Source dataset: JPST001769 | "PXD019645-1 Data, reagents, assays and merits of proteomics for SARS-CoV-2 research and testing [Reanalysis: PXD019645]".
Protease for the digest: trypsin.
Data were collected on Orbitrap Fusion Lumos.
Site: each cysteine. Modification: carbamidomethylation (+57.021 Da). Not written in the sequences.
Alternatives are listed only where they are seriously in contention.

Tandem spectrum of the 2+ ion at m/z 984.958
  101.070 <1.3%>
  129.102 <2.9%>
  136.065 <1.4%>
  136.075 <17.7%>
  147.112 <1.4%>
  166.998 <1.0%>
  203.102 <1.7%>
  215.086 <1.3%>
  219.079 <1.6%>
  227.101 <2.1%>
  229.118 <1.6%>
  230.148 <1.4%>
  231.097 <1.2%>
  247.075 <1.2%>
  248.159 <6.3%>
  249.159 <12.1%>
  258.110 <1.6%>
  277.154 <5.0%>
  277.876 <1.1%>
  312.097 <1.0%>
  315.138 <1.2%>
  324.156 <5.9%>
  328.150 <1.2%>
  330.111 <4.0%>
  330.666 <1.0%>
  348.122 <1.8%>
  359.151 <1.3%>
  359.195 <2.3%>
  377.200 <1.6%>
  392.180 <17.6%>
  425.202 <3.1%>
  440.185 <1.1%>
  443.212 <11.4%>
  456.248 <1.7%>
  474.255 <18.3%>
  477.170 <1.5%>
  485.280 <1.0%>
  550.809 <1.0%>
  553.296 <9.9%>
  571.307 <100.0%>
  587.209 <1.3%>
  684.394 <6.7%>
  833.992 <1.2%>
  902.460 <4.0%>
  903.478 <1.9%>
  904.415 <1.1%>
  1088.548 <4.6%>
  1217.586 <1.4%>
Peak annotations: 147.112 y1, 248.159 y2, 377.200 y3, 474.255 y4, 571.307 y5, 684.394 y6, 902.460 y8, 1088.548 y9, 277.154 b2, 392.180 b3, 129.102 y1-H2O, 230.148 y2-H2O, 359.195 y3-H2O, 456.248 y4-H2O, 553.296 y5-H2O, 249.159 a2, 203.102 internal-TE-CO, 219.079 internal-SM, 227.101 internal-PE, 229.118 internal-LD, 231.097 internal-TE, 247.075 internal-DM, 258.110 internal-EQ, 324.156 internal-PPE, 328.150 internal-PET, 330.111 internal-DMT-H2O, 348.122 internal-DMT, 425.202 internal-PPET, 101.070 Q immonium, 136.075 Y immonium
Rank 1: YLDMTEQWSMLPPETK
Probability: 99%
PTMs: none
Chemical formula: C88H133N19O28S2
Calculated mass: 1967.9009 Da
Share of listed intensity explained: 88%
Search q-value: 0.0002
Stretches of unproven order: Y1-L2, M4-Q7, S9-M10